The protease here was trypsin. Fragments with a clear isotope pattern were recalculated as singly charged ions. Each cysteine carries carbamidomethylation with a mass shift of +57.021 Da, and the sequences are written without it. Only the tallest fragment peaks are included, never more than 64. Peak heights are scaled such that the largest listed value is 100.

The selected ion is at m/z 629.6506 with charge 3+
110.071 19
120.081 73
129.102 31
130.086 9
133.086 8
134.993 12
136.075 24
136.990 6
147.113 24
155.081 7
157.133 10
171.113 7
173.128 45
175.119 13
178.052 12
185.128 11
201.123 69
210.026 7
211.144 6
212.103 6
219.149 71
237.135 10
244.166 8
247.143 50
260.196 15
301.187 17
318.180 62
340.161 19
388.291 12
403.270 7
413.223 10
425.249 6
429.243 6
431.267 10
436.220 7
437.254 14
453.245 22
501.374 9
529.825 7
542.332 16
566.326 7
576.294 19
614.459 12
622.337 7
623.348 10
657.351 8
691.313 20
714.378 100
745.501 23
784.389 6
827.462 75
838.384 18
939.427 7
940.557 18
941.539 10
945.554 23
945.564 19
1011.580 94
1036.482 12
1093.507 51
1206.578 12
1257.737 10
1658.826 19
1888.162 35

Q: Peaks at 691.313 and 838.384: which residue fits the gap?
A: The observed gap, 147.071, agrees with the residue mass of phenylalanine (F), 147.068.

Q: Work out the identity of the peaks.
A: 175.119 y1, 413.223 y3, 576.294 y4, 691.313 y5, 838.384 y6, 939.427 y7, 1036.482 y8, 1093.507 y9, 1206.578 y10, 1658.826 y15, 201.123 a2, 212.103 internal PGG, 340.161 internal PGGQ, 453.245 internal PGGQL, 566.326 internal PGGQLL, 110.071 imm. H, 120.081 imm. F, 136.075 imm. Y

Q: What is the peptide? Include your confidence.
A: DLPGGQLLGPTFDYTHR, firm, 99%

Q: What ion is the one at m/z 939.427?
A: m/z 939.427 represents y7, namely the last 7 residues (TFDYTHR), charge 1+.